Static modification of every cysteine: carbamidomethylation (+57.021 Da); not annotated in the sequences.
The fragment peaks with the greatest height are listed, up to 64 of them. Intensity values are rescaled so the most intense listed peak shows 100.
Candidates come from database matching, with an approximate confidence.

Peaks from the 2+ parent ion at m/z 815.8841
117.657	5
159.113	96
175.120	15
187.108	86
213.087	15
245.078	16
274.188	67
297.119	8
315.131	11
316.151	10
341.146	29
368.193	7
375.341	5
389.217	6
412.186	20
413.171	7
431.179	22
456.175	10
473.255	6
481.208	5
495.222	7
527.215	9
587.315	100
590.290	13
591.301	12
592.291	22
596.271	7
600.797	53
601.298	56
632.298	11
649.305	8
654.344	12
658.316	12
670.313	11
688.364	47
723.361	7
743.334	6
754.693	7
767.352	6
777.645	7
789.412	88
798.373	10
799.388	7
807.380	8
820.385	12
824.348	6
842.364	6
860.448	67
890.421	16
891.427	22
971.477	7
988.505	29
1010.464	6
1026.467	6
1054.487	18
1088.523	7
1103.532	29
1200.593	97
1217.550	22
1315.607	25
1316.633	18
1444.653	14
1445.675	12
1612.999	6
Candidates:
- SVEDPDQATTPTDVR: 99%
PTMs: none
Molecular formula: C66H107N19O29
Calculated mass: 1629.7482 Da
Error: +3.3 ppm
Share of listed intensity explained: 77%
Bonds covered: 12 of 14
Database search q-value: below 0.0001
Source protein: G1/S-specific cyclin-D2 (Ccnd2, P30280)
Position in protein: 271-285
Taxon: Mus musculus
Precursor neutral mass: 1629.754 Da
Residues whose order the peaks leave open: S1-V2, P11-T12
Labelled peaks:
| m/z | ion |
|---|---|
| 159.113 | a2 |
| 175.120 | y1 |
| 187.108 | b2 |
| 213.087 | internal-DP |
| 245.078 | internal-ED |
| 274.188 | y2 |
| 316.151 | b3 |
| 341.146 | internal-PDQ |
| 389.217 | y3 |
| 412.186 | internal-PDQA |
| 413.171 | b4-H2O |
| 431.179 | b4 |
| 456.175 | internal-DPDQ |
| 587.315 | y5 |
| 592.291 | y11-NH3++ |
| 600.797 | y11++ |
| 601.298 | y11++ 13C |
| 649.305 | y12-H2O++ |
| 658.316 | y12++ |
| 688.364 | y6 |
| 789.412 | y7 |
| 807.380 | prec-NH3++ |
| 824.348 | b8-H2O |
| 842.364 | b8 |
| 860.448 | y8 |
| 971.477 | y9-NH3 |
| 988.505 | y9 |
| 1103.532 | y10 |
| 1200.593 | y11 |
| 1315.607 | y12 |
| 1444.653 | y13 |
Apparently also in the isolation window: EANVYYASTPSGESR, 2+, precursor 815.87. Ions: b3 315.131, y6 632.298, y8 820.385, y10 1054.487, y11 1217.550

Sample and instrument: Biological source: Mus musculus. The study asks how loss of TNFα in muscle affects myoblast differentiation and which proteins in the TNFα pathway change. Primary myoblasts from floxed control and TNFα conditional knockout mice were differentiated for 2 days, and their nuclear and cytoplasmic proteins were profiled separately. Sample conditions: material: primary myoblasts; genotype: floxed control (Tnf flox); time: 2 days differentiation; extract: cytoplasmic protein fraction. The proteins were cleaved with trypsin. The instrument was Orbitrap Exploris 480, and the fragmentation method was HCD.